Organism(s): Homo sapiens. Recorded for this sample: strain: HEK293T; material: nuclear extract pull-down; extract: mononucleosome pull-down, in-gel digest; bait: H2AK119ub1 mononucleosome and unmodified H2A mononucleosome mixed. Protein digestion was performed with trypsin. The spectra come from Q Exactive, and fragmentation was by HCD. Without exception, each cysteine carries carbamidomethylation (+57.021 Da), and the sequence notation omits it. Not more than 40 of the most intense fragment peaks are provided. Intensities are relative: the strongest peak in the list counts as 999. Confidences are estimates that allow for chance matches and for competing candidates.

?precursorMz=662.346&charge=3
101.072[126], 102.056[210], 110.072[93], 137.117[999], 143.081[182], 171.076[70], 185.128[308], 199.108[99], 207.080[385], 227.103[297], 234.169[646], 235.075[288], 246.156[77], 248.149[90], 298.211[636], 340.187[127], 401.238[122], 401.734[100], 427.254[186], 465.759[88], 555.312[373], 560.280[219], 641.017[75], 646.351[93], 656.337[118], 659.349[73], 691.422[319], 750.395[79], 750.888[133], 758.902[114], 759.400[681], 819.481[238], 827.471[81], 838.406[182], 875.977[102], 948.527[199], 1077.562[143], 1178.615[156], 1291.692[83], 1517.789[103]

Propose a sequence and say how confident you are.
- M[+15.9949]SPK[+8.0142]PELTEEQK[+8.0142]QEIR[+10.0083] (99%)

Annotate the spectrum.
101.072  Imm-Q
102.056  Imm-E
171.076  b2-CH4SO
185.128  y1
199.108  internal PE-CO
207.080  a2
227.103  internal PE
234.169  internal PK[+8.0142]
235.075  b2
298.211  y2
340.187  internal PEL
401.238  y6-H2O(2+)
401.734  y6-NH3(2+)
427.254  y3
465.759  y7-H2O(2+)
555.312  y4
641.017  prec-CH4SO(3+)
646.351  y10(2+)
656.337  prec-H2O(3+)
691.422  y5
750.395  y12-H2O(2+)
750.888  y12-NH3(2+)
759.400  y12(2+)
819.481  y6
875.977  y14(2+)
948.527  y7
1077.562  y8
1178.615  y9
1291.692  y10
1517.789  y12